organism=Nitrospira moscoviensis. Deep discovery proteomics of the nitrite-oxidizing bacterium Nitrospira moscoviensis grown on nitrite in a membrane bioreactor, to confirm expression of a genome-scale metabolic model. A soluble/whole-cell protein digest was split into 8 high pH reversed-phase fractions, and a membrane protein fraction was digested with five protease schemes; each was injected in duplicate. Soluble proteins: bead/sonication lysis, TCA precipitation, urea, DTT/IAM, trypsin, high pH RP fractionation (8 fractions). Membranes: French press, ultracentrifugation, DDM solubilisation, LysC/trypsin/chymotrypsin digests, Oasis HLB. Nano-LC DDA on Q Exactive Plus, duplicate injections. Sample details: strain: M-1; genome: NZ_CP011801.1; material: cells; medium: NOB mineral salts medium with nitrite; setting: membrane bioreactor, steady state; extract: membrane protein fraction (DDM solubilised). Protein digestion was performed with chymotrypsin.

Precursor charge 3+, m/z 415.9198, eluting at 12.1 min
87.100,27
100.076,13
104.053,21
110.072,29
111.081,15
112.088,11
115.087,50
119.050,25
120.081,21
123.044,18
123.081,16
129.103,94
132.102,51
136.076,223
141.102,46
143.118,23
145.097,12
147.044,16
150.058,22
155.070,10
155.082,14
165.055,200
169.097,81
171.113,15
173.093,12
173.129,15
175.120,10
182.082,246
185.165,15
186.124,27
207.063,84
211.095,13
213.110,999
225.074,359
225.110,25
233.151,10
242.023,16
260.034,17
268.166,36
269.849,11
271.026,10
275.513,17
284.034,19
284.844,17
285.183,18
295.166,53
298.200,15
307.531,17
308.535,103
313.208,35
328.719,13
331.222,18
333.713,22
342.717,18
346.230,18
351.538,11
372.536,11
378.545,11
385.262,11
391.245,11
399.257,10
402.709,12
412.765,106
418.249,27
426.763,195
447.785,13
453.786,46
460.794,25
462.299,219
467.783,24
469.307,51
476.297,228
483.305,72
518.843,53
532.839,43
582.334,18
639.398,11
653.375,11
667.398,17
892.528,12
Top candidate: RRSGKVPAVLY
ID confidence: almost certain, 99%
Elemental formula: C56H96N18O14
Calculated mass: 1244.7353 Da
Error: +1.8 ppm
Share of listed intensity explained: 26%
Bond coverage: 6 of 10
Protein's organism: Nitrospira moscoviensis
Precursor neutral mass: 1244.738 Da
Order taken from the database: S3-V6
Identified fragments:
182.082	y(1) +Y
295.166	y(2) +L
313.208	b(2) +RR
342.717	b(6)(2+)
391.245	b(7)(2+) +P
426.763	b(8)(2+) +A
476.297	b(9)(2+) +V
532.839	b(10)(2+) +L
667.398	b(6)-17
333.713	b(6)-18(2+)
418.249	b(8)-17(2+)
467.783	b(9)-17(2+)
268.166	VPA internal
112.088	immonium R-17
136.076	immonium Y